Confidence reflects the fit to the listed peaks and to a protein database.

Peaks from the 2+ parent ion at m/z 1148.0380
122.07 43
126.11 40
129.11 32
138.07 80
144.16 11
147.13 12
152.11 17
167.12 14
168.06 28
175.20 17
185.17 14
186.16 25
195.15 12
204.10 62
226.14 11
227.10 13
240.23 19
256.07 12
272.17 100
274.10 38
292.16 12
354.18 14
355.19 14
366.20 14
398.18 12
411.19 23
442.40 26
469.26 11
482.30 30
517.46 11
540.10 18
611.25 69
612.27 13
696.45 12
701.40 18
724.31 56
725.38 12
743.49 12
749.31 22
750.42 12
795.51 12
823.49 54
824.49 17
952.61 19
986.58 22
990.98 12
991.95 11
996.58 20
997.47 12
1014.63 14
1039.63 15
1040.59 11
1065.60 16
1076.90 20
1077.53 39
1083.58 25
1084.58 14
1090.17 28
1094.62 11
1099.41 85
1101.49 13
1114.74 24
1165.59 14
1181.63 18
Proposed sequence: TDHGAEIVYKSPVVSGDTS[+79.9663]PR (prob. 95%)
Modified residues: phosphorylation on S19
Elemental formula: C95H152N27O37P
Precursor mass error: +1.5 ppm
Intensity explained: 47%
Peak annotations: 175.20 y1; 272.17 y2; 997.47 y9; 1094.62 y10; 1181.63 y11; 354.18 b3; 411.19 b4; 482.30 b5; 611.25 b6; 724.31 b7; 823.49 b8; 986.58 b9; 1114.74 b10; 701.40 y7-H3PO4; 996.58 y10-H3PO4; 1077.53 y10-NH3; 1083.58 y11-H3PO4; 696.45 a7; 795.51 a8; 1099.41 prec-H3PO4^2; 612.27 b6+i; 725.38 b7+i; 824.49 b8+i; 1084.58 y11-H3PO4+i

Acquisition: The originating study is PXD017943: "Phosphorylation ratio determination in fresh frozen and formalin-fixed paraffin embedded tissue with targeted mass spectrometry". The sample comes from Homo sapiens. The data come from Orbitrap Fusion Lumos. Fragments were measured at unit resolution, so match them within 0.5 m/z.